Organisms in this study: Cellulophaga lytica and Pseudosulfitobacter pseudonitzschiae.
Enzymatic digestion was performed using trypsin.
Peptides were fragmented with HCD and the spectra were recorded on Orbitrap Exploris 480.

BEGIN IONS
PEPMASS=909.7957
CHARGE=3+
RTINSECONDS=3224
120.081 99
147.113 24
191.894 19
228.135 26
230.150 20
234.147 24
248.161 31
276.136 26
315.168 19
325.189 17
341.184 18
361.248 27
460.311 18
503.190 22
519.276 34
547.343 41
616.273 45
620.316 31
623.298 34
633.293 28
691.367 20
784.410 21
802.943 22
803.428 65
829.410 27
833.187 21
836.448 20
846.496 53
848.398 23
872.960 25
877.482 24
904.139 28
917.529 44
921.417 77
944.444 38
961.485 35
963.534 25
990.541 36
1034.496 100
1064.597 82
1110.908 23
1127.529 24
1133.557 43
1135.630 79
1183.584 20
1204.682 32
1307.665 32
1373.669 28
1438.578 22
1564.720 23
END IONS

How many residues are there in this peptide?
It has 25 residues.

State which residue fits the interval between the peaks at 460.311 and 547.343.
They sit 87.032 apart, and that matches serine (S) (residue mass 87.032).

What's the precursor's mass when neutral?
2726.365 Da. Working: subtract the proton mass 1.00728 from the m/z, then multiply by 3.

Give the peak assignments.
m/z 147.113: y1 +K
m/z 248.161: y2 +T
m/z 361.248: y3 +I
m/z 460.311: y4 +V
m/z 547.343: y5 +S
m/z 846.496: y8 +DAI
m/z 917.529: y9 +A
m/z 1064.597: y10 +F
m/z 1135.630: y11 +A
m/z 633.293: b5
m/z 848.398: b7 +SQ
m/z 961.485: b8 +I
m/z 230.150: y2-H2O
m/z 503.190: b4-NH3
m/z 616.273: b5-NH3
m/z 944.444: b8-NH3
m/z 904.139: prec-NH3 3+
m/z 228.135: NI internal
m/z 315.168: NIS internal
m/z 120.081: imm F

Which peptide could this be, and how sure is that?
QYNNISQISNTESLAFADAISVITK (prob. 0.90)

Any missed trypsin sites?
No site was missed.

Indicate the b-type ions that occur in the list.
b5, b7 and b8.